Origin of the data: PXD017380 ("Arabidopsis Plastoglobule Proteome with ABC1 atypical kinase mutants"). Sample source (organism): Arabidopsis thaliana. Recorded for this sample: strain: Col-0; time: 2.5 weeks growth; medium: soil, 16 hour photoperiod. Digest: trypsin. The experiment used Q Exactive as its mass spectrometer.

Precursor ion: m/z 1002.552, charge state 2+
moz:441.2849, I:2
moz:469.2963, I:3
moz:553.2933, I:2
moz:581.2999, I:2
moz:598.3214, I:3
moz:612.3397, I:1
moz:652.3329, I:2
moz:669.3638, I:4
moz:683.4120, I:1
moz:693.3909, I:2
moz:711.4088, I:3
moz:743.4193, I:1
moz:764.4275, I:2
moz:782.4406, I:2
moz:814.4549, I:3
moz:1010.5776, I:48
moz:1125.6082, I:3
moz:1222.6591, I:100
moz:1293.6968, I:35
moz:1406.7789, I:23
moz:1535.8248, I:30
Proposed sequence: AGINIELAPDPVANQLNVR
Estimated probability: 0.90
Formula: C87H146N26O28; Calculated mass: 2003.0800 Da; Matched intensity: 95%; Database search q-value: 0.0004; Observed mass: 2003.089 Da; Stretches of unproven order: A1-I5, P11-V12, N14-R19
Matched peaks:
743.4193 → y6
814.4549 → y7
1010.5776 → y9
1125.6082 → y10
1222.6591 → y11
1293.6968 → y12
1406.7789 → y13
1535.8248 → y14
598.3214 → b6
711.4088 → b7
782.4406 → b8
581.2999 → b6-17
693.3909 → b7-18
764.4275 → b8-18
683.4120 → a7